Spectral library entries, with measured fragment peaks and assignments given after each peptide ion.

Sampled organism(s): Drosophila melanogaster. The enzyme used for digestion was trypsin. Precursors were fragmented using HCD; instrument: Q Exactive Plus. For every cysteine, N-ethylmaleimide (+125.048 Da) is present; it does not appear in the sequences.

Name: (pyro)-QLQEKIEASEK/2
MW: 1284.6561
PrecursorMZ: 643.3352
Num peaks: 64
97.169 12
101.071 34 imm(Q)
102.056 22 imm(E)
110.072 18
112.087 6
120.081 13
129.103 100 y1-H2O
130.086 33 y1-NH3
136.076 14
141.066 6
141.102 9
145.097 17
147.113 51 y1
157.134 7
169.097 10
173.092 18
175.119 22
183.113 7
187.108 9
197.129 15 a2
201.124 13
204.134 8
215.103 9
217.083 7 internal-SE
225.124 7 b2
234.145 9
240.134 18
242.114 8
242.150 9 internal-LQ
258.109 19 internal-QE
258.145 15 y2-H2O
276.155 11 y2
306.113 8
353.182 36 b3
363.188 13 y3
387.152 13
434.225 20 y4
443.263 6
482.226 11 b4
522.272 16 y9-H2O++
563.268 24 y5
573.985 7
582.754 6
591.270 9
591.321 7
621.606 7
625.327 6
634.329 27 precursor-H2O++
658.340 8 y6-H2O
676.351 30 y6
715.373 15
723.405 14 b6
782.478 7
785.415 25
786.431 8 y7-H2O
795.374 10
804.446 24 y7
835.433 16
852.449 7 b7
861.467 13
933.486 9 y8
934.499 9
980.474 9
982.502 6
ID confidence: 99%

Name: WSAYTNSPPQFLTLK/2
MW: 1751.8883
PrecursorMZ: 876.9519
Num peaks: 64
129.103 24 y1-H2O
130.065 12
130.087 8 y1-NH3
136.076 30 imm(Y)
147.113 17 y1
159.092 25 imm(W)
166.061 17
175.119 9
202.082 5 internal-NS
207.113 8 internal-AY-CO
226.155 11
228.114 10
228.135 9
235.108 10 internal-AY
242.150 6
244.166 44
256.108 20 b2-H2O
257.092 6
260.197 8 y2
270.145 6
273.135 22
274.119 14 b2
284.103 29
301.130 94
322.140 4 internal-SAY
327.145 47 b3-H2O
341.218 5
345.156 18 b3
357.250 6
361.245 17 y3
391.234 7
405.177 5
463.200 5
474.329 7 y4
480.224 10 a4
508.219 5 b4
583.324 7 internal-PPQFL
591.256 6 b5-H2O
621.399 7 y5
691.868 5
765.390 9
846.509 14 y7
867.470 5
868.437 6 precursor-NH3++
885.479 4
925.550 5 y8-H2O
943.561 100 y8
1025.508 6
1030.594 36 y9
1035.564 5
1127.613 5 y10-NH3
1138.596 5
1141.536 9
1142.039 16
1144.636 32 y10
1164.066 14
1189.548 7
1245.685 42 y11
1381.725 5
1382.732 19
1392.724 4
1408.747 19 y12
1479.790 8 y13
1566.819 5 y14
ID confidence: 99%